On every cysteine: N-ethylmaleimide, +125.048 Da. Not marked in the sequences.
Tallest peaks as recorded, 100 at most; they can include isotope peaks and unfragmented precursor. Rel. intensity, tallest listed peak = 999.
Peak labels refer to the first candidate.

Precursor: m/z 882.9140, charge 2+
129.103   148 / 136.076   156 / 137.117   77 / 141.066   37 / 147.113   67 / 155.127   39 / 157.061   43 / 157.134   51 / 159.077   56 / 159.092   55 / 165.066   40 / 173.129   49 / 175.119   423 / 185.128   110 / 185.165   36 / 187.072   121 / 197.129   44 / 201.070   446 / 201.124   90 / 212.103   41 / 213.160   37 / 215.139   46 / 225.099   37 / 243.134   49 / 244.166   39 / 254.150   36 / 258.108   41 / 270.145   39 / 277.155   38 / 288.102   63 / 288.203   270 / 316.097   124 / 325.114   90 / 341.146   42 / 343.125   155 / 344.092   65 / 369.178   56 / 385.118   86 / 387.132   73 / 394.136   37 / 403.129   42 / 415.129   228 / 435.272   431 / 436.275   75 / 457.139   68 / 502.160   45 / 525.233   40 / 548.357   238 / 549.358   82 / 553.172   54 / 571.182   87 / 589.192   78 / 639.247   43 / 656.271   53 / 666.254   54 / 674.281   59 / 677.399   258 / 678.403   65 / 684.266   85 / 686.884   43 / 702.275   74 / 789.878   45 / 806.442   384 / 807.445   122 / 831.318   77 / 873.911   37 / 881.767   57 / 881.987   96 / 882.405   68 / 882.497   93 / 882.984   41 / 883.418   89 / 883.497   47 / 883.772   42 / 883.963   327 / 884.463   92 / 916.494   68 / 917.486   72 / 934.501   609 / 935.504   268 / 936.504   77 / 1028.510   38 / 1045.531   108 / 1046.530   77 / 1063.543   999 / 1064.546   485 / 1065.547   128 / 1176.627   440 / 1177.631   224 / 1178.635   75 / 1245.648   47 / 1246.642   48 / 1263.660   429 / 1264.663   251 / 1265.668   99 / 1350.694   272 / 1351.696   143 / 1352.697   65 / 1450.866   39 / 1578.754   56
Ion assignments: 175.12 -> y1, 288.20 -> y2, 435.27 -> y3, 548.36 -> y4, 677.40 -> y5, 806.44 -> y6, 934.50 -> y7, 1063.54 -> y8, 1176.63 -> y9, 1263.66 -> y10, 1350.69 -> y11, 1578.75 -> y12, 789.88 -> y12²⁺, 187.07 -> b2, 415.13 -> b3, 502.16 -> b4, 589.19 -> b5, 702.28 -> b6, 831.32 -> b7, 916.49 -> y7-H2O, 1045.53 -> y8-H2O, 1245.65 -> y10-H2O, 1246.64 -> y10-NH3, 571.18 -> b5-H2O, 684.27 -> b6-H2O, 159.08 -> a2, 387.13 -> a3, 674.28 -> a6, 873.91 -> precursor-H2O²⁺, 173.13 -> int(SL-CO), 201.12 -> int(SL), 215.14 -> int(LE-CO), 243.13 -> int(LE), 258.11 -> int(EQ), 288.10 -> int(CS-CO), 316.10 -> int(CS), 344.09 -> int(DC), 385.12 -> int(CSS-H2O), 403.13 -> int(CSS), 436.28 -> y3+i, 549.36 -> y4+i, 678.40 -> y5+i, 807.45 -> y6+i, 935.50 -> y7+i, 936.50 -> y7+2i, 1046.53 -> y8-H2O+i, 1064.55 -> y8+i, 1065.55 -> y8+2i, 1177.63 -> y9+i, 1178.64 -> y9+2i, 1264.66 -> y10+i, 1265.67 -> y10+2i, 1351.70 -> y11+i, 1352.70 -> y11+2i
Suggested sequence: ADCSSLEQEELFIR
Confidence in the match: very strong, 99%
Alternatives: n/a
Modified residues: only the fixed ones; Chemical formula: C75H117N19O28S; Calculated monoisotopic mass: 1763.8036 Da; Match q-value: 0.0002; Taxon: Drosophila melanogaster; Neutral mass: 1763.813 Da; Residues the ladder does not order: A1-D2

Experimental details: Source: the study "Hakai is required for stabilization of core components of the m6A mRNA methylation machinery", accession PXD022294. The sample material stems from Drosophila melanogaster. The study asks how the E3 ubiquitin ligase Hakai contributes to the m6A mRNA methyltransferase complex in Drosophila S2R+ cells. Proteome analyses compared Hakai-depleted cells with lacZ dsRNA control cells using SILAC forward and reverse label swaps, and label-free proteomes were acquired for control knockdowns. Sample details: strain: S2R+; material: cells; silac mix: Hakai knockdown (heavy) vs lacZ control knockdown (light), forward. For digestion, trypsin was used. Peptides were fragmented with HCD and the spectra were recorded on Q Exactive Plus.